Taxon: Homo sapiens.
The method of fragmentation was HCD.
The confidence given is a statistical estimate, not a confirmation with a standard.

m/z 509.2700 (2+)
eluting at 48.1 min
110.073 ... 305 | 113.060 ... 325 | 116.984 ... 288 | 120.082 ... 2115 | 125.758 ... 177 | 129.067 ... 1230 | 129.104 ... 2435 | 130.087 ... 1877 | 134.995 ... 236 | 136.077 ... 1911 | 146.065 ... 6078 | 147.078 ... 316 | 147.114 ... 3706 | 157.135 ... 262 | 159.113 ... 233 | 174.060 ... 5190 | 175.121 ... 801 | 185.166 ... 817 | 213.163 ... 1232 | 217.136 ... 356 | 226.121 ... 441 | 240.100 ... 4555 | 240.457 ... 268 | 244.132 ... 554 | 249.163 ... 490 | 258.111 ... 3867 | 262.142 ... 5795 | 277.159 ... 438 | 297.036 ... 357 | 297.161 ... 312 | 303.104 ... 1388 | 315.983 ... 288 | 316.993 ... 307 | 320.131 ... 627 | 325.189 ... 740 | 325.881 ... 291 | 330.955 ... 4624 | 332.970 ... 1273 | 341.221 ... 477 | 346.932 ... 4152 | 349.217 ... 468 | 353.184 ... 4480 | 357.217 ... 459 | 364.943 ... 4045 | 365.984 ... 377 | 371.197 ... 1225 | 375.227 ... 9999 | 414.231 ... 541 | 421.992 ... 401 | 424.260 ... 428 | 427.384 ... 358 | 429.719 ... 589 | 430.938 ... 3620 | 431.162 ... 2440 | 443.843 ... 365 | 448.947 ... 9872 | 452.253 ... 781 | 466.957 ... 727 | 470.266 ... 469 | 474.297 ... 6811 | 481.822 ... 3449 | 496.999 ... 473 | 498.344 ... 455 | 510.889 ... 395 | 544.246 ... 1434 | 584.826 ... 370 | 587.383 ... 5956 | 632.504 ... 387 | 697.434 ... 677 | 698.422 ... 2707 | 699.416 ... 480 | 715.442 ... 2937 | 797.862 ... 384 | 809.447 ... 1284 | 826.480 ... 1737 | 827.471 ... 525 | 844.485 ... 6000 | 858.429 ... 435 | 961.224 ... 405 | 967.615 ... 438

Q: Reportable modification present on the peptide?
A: Yes. To be listed: acetylation on the N-terminus.

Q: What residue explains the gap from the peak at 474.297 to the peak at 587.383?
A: The match is leucine or isoleucine (L/I): gap 113.086, residue mass 113.084.

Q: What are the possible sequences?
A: (+42.01)-MEQLVLDK
P(correct): 99%

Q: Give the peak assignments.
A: 129.104 y1-H2O, 130.087 y1-NH3, 146.065 a1, 147.114 y1, 174.060 b1, 185.166 int. LV-CO, 213.163 int. LV, 240.100 int. EQ-H2O, 244.132 y2-H2O, 258.111 int. EQ, 262.142 y2, 303.104 b2, 341.221 int. QLV, 349.217 y6-H2O^2, 353.184 int. EQL-H2O, 357.217 y3-H2O, 371.197 int. EQL, 375.227 y3, 414.231 y7-NH3^2, 431.162 b3, 470.266 int. EQLV, 474.297 y4, 544.246 b4, 587.383 y5, 697.434 y6-H2O, 715.442 y6, 826.480 y7-H2O, 844.485 y7

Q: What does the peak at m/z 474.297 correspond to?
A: The peak at m/z 474.297 belongs to y4, i.e. the last 4 residues (VLDK), charge 1+.

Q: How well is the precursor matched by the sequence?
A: The m/z calculates to 509.2679, so the error is +4.1 ppm.